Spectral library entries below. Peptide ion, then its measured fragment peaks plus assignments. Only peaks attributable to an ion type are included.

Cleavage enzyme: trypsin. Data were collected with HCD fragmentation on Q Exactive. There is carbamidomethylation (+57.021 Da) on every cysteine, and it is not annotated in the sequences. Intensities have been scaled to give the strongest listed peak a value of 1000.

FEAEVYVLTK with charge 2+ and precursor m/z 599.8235
84.04, 48 "imm E-H2O"
84.08, 53 "imm K-NH3"
86.10, 270 "imm L/I"
102.06, 115 "imm E"
120.08, 1000 "imm F"
129.10, 87 "y_1-H2O"
130.09, 33 "y_1-NH3"
136.08, 104 "imm Y"
147.11, 81 "y_1"
173.09, 32 "int EA-CO"
201.09, 68 "int EA"
201.12, 36 "int EV-CO"
215.14, 21 "int LT"
229.12, 43 "int EV"
235.14, 29 "int VY-CO"
248.16, 103 "y_2"
249.12, 509 "a_2"
263.14, 77 "int VY"
277.12, 271 "b_2"
348.16, 41 "b_3"
361.24, 113 "y_3"
362.21, 25 "int VYV"
392.18, 30 "int EVY"
460.31, 66 "y_4"
463.22, 68 "int AEVY"
491.25, 22 "int EVYV"
623.38, 75 "y_5"
722.44, 57 "y_6"
851.48, 57 "y_7"
922.52, 156 "y_8"
1051.57, 39 "y_9"
Chance of being right: 0.99

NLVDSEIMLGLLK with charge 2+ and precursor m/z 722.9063
102.06, 45 "imm E"
104.05, 23 "imm M"
129.10, 102 "y_1-H2O"
130.09, 45 "y_1-NH3"
143.12, 21 "int LG-CO"
147.11, 90 "y_1"
171.11, 21 "int LG"
185.16, 56 "int LV-CO"
187.11, 26 "int VD-CO"
200.14, 1000 "a_2"
211.11, 27 "b_2-NH3"
213.16, 31 "int LV"
215.10, 26 "int VD"
215.14, 79 "int EI-CO"
217.08, 21 "int SE"
228.13, 401 "b_2"
243.13, 47 "int EI"
245.13, 23 "int IM"
260.20, 64 "y_2"
284.20, 35 "int LGL"
302.15, 20 "int MLG"
309.19, 28 "b_3-H2O"
310.18, 36 "b_3-NH3"
314.10, 29 "int DSE-H2O"
327.20, 159 "b_3"
330.17, 29 "int SEI"
332.11, 44 "int DSE"
373.28, 33 "y_3"
415.24, 25 "int IMLG"
430.30, 125 "y_4"
445.19, 49 "int DSEI"
543.39, 88 "y_5"
674.43, 96 "y_6"
787.51, 64 "y_7"
916.55, 27 "y_8"
1003.58, 83 "y_9"
1118.61, 208 "y_10"
1217.68, 166 "y_11"
Chance of being right: 0.99

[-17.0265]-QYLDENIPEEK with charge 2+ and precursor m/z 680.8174
101.07, 28 "imm Q"
102.06, 28 "imm E"
129.10, 176 "y_1-H2O"
130.09, 71 "y_1-NH3"
136.08, 226 "imm Y"
147.11, 128 "y_1"
199.11, 55 "int PE-CO"
201.12, 57 "int LD-CO"
217.08, 49 "int DE-CO"
226.08, 28 "int EN-H2O"
227.10, 126 "int PE"
229.12, 181 "int LD"
244.09, 47 "int EN"
245.08, 235 "int DE"
247.11, 120 "a_2"
258.14, 178 "y_2-H2O"
275.10, 32 "b_2"
276.15, 261 "y_2"
340.15, 30 "int LDE-H2O"
341.11, 47 "int DEN-H2O"
356.14, 174 "int PEE"
358.16, 58 "int LDE"
359.12, 147 "int DEN"
360.19, 46 "a_3"
387.19, 70 "y_3-H2O"
388.19, 119 "b_3"
405.20, 47 "y_3"
472.20, 63 "int LDEN"
484.24, 64 "y_4-H2O"
502.25, 1000 "y_4"
503.21, 141 "b_4"
615.33, 78 "y_5"
632.25, 34 "b_5"
729.38, 81 "y_6"
858.42, 73 "y_7"
973.45, 106 "y_8"
Chance of being right: 0.99

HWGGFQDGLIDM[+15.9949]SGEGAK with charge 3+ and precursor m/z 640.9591
147.11, 332 "y_1"
201.12, 833 "y_2-NH3"
244.09, 146 "int GEG"
258.15, 142 "y_3-NH3"
275.17, 426 "y_3"
296.15, 166 "a_2"
324.15, 356 "b_2"
414.68, 120 "b_7(2+)"
438.19, 297 "b_4"
461.24, 224 "y_5"
548.27, 357 "y_6"
557.26, 122 "a_5"
585.26, 501 "b_5"
631.31, 226 "y_7-CH4SO"
695.30, 312 "y_7"
713.32, 175 "b_6"
746.33, 691 "y_8-CH4SO"
810.33, 1000 "y_8"
859.42, 438 "y_9-CH4SO"
885.36, 873 "b_8"
923.41, 479 "y_9"
970.45, 249 "a_9"
980.44, 124 "b_9-H2O"
998.45, 590 "b_9"
Chance of being right: 0.99

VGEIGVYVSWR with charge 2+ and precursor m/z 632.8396
102.06, 420 "imm E"
129.10, 493 "a_2"
136.08, 282 "imm Y"
143.12, 114 "int IG-CO"
157.10, 545 "b_2"
158.09, 45 "y_1-NH3"
159.08, 43 "int GE-CO"
159.09, 61 "imm W"
171.11, 124 "int IG"
175.12, 215 "y_1"
187.07, 228 "int GE"
215.14, 200 "int EI-CO"
243.13, 71 "int EI"
258.14, 109 "a_3"
270.18, 44 "int IGV"
274.12, 36 "int SW"
286.14, 736 "b_3"
300.16, 138 "int GEI"
320.16, 62 "int GVY"
344.17, 42 "y_2-NH3"
357.18, 50 "int GEIG"
361.20, 39 "y_2"
371.23, 77 "a_4"
399.22, 38 "b_4"
428.25, 65 "a_5"
431.20, 49 "y_3-NH3"
448.23, 129 "y_3"
456.24, 47 "b_5"
547.30, 156 "y_4"
710.36, 504 "y_5"
809.43, 159 "y_6"
866.45, 1000 "y_7"
979.54, 249 "y_8"
1108.58, 36 "y_9"
1165.60, 162 "y_10"
Chance of being right: 0.99